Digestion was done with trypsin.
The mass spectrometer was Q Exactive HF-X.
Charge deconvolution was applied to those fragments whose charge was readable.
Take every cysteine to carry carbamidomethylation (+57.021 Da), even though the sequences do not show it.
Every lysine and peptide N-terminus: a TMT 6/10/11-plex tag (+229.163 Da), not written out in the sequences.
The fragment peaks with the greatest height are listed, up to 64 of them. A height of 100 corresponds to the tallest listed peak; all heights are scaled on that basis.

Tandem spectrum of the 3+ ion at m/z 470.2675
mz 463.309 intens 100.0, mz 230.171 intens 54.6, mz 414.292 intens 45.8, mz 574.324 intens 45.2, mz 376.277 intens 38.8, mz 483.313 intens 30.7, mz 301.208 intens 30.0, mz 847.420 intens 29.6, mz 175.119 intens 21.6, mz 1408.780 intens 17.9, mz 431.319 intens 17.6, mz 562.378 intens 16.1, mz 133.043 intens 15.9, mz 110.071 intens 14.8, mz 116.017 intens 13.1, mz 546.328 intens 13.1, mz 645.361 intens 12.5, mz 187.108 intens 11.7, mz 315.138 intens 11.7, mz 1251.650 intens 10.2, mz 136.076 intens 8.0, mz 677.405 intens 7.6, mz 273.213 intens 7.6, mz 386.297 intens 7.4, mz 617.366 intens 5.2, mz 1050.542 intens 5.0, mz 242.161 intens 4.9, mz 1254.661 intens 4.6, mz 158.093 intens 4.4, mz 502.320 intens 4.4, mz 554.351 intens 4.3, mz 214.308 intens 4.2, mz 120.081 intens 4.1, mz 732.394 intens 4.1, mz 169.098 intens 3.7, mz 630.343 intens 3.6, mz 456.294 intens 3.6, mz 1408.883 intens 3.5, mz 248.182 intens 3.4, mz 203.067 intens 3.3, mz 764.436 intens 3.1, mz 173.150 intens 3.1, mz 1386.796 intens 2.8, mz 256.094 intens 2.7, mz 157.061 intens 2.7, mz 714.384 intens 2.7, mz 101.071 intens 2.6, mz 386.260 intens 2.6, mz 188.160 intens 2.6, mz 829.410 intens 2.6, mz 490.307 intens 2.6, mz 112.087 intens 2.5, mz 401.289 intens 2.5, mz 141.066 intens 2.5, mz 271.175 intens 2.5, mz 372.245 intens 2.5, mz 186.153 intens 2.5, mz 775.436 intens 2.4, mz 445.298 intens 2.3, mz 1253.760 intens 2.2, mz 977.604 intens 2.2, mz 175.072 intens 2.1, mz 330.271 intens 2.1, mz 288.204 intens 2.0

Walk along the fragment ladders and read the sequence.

Precursor: m/z 470.2675; charge: 3+; neutral mass: 1407.781 Da.

We read the y series from the C-terminus, starting from water plus a proton (19.018):
y1 376.277: +357.259 = K(+229.16)
y2 463.309: +87.032 = S
y3 562.378: +99.069 = V
y4 677.405: +115.027 = D
y5 764.436: +87.031 = S
What is left from the last y ion to MH+: 644.35 = an unread stretch

b series, reading in from the N-terminus, initial value a proton (1.007):
b1 301.208: +300.201 = A with the terminal +229.16
b2 414.292: +113.084 = L/I
b3 574.324: +160.032 = C(+57.02)
b4 645.361: +71.037 = A
b5 732.394: +87.033 = S
b6 847.420: +115.026 = D
From the last b ion to the whole peptide (MH+, less water): 543.36 = an unread stretch

This spectrum was matched to ALCASDVSK, which has a computed mass of 1407.780 Da. The ladders do not distinguish L from I.

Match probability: 0.99
Marked peaks: y1 at 376.277 | y2 at 463.309 | y3 at 562.378 | y4 at 677.405 | y5 at 764.436 | b1 at 301.208 | b2 at 414.292 | b3 at 574.324 | b4 at 645.361 | b5 at 732.394 | b6 at 847.420 | y2-H2O at 445.298 | b5-H2O at 714.384 | b6-H2O at 829.410 | a1 at 273.213 | a2 at 386.297 | a3 at 546.328 | a4 at 617.366 | internal VS-H2O at 169.098 | internal SD-CO at 175.072 | internal VS at 187.108 | internal SD at 203.067 | immonium C(cam) at 133.043 | whole tag at 230.171